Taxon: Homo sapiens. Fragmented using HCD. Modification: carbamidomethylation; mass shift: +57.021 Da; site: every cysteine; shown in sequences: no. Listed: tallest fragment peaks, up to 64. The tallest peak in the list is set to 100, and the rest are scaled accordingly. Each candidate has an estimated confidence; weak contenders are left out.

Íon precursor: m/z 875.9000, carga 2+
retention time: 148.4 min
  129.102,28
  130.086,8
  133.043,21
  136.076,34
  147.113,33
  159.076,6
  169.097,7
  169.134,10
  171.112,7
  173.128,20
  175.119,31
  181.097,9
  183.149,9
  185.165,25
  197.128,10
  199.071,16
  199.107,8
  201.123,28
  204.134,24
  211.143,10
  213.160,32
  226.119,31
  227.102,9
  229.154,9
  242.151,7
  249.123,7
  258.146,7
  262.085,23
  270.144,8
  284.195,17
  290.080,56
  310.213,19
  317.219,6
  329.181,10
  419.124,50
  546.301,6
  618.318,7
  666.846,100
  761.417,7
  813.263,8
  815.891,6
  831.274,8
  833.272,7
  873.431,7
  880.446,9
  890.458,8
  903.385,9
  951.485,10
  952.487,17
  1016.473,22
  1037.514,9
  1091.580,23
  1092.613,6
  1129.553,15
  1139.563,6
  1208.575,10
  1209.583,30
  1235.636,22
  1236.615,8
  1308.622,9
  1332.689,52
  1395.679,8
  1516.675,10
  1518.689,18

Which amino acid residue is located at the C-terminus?
The residue is lysine (K).

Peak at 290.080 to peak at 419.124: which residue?
Gap of 129.044 observed, consistent with residue mass 129.043 for glutamate (E).

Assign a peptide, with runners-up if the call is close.
CEEPPTFEAMELIGK
Probability correct: 0.99

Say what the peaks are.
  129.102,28 [y1-18]
  130.086,8 [y1-17]
  133.043,21 [a1]
  136.076,34 [unassigned]
  147.113,33 [y1]
  159.076,6 [unassigned]
  169.097,7 [unassigned]
  169.134,10 [unassigned]
  171.112,7 [unassigned]
  173.128,20 [unassigned]
  175.119,31 [unassigned]
  181.097,9 [unassigned]
  183.149,9 [unassigned]
  185.165,25 [unassigned]
  197.128,10 [unassigned]
  199.071,16 [unassigned]
  199.107,8 [unassigned]
  201.123,28 [unassigned]
  204.134,24 [y2]
  211.143,10 [unassigned]
  213.160,32 [unassigned]
  226.119,31 [unassigned]
  227.102,9 [unassigned]
  229.154,9 [unassigned]
  242.151,7 [unassigned]
  249.123,7 [unassigned]
  258.146,7 [unassigned]
  262.085,23 [a2]
  270.144,8 [unassigned]
  284.195,17 [internal LIG]
  290.080,56 [b2]
  310.213,19 [unassigned]
  317.219,6 [y3]
  329.181,10 [unassigned]
  419.124,50 [b3]
  546.301,6 [unassigned]
  618.318,7 [y11^2+]
  666.846,100 [y12^2+]
  761.417,7 [y7]
  813.263,8 [unassigned]
  815.891,6 [unassigned]
  831.274,8 [unassigned]
  833.272,7 [unassigned]
  873.431,7 [y8-17]
  880.446,9 [unassigned]
  890.458,8 [y8]
  903.385,9 [unassigned]
  951.485,10 [unassigned]
  952.487,17 [unassigned]
  1016.473,22 [unassigned]
  1037.514,9 [y9]
  1091.580,23 [unassigned]
  1092.613,6 [unassigned]
  1129.553,15 [unassigned]
  1139.563,6 [unassigned]
  1208.575,10 [unassigned]
  1209.583,30 [unassigned]
  1235.636,22 [y11]
  1236.615,8 [unassigned]
  1308.622,9 [unassigned]
  1332.689,52 [y12]
  1395.679,8 [unassigned]
  1516.675,10 [unassigned]
  1518.689,18 [unassigned]

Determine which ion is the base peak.
It is y12^2+ at m/z 666.846: the last 12 residues (PPTFEAMELIGK), charge 2+.

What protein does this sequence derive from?
Membrane cofactor protein (CD46, P15529), residues 35 to 49.